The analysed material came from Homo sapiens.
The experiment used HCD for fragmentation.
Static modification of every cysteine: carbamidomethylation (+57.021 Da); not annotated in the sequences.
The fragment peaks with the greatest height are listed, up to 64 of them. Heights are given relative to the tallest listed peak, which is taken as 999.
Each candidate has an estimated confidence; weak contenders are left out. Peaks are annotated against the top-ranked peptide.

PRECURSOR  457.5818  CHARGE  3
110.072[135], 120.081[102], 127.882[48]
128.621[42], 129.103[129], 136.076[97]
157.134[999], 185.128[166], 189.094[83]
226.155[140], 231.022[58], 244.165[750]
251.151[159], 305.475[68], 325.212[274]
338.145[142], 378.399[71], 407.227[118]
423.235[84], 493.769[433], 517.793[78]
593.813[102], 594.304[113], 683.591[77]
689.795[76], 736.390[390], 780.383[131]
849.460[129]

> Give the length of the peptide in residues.
Residue count: 12.

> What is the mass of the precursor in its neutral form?
By the relation M = (m/z − 1.00728) × 3, M is 1369.724 Da.

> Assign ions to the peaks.
244.165 (y2 +PK), 407.227 (y3 +Y), 736.390 (y6 +SEL), 849.460 (y7 +L), 493.769 (y8++ +H), 593.813 (y10++ +AE), 185.128 (b2 +AL), 129.103 (y1-H2O), 226.155 (y2-H2O), 157.134 (a2), 251.151 (int HL), 338.145 (int AEH), 110.072 (imm H), 136.076 (imm Y)

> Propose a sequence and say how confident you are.
ALAEHLSELYPK
Certainty: 99%